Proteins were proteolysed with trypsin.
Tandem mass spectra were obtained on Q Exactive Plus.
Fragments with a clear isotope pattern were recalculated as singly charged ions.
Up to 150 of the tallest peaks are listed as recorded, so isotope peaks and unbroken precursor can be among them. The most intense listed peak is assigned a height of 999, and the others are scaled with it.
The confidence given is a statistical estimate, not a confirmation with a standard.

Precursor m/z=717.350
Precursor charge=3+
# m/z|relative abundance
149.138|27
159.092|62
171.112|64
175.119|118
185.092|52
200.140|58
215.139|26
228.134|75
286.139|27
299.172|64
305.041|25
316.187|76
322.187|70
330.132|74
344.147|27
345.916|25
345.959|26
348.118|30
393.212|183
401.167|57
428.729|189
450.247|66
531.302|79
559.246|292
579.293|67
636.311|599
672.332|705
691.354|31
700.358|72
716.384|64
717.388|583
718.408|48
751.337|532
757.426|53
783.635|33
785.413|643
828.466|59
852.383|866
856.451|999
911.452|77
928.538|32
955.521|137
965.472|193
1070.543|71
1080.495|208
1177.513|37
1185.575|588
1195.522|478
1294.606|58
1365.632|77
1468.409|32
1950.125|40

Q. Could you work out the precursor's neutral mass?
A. Mass (neutral) 2149.028 Da, computed as (m/z − 1.00728) × 3.

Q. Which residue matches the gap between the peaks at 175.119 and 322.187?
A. A residue mass of 147.068, that of phenylalanine (F), matches the observed gap of 147.068.

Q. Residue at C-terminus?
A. Arginine [R].

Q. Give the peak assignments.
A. y1 +R (175.119); y2 +F (322.187); y3 +Q (450.247); y4 +E (579.293); y5 +G (636.311); y6 +D (751.337); y7 +T (852.383); y8 +L (965.472); y9 +D (1080.495); y10 +D (1195.522); y11 +V (1294.606); y12 +A (1365.632); b5 (559.246); b6 +I (672.332); b7 +I (785.413); b7 2+ (393.212); b8 +A (856.451); b8 2+ (428.729); b9 +V (955.521); b10 +D (1070.543); b11 +D (1185.575); b13 2+ +LT (700.358); y10-H2O (1177.513); b13-H2O 2+ (691.354); a7 (757.426); int(AV) (171.112); int(LT) (215.139); int(AVD) (286.139); int(VDD) (330.132); int(DDL) (344.147); int(AVDD) (401.167)

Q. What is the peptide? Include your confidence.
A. {"RGETDIIAVDDLTDGEQFR": 0.99}

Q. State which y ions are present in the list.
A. y1, y2, y3, y4, y5, y6, y7, y8, y9, y10, y11 and y12.

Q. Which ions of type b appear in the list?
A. b5, b6, b7, b8, b9, b10, b11 and b13.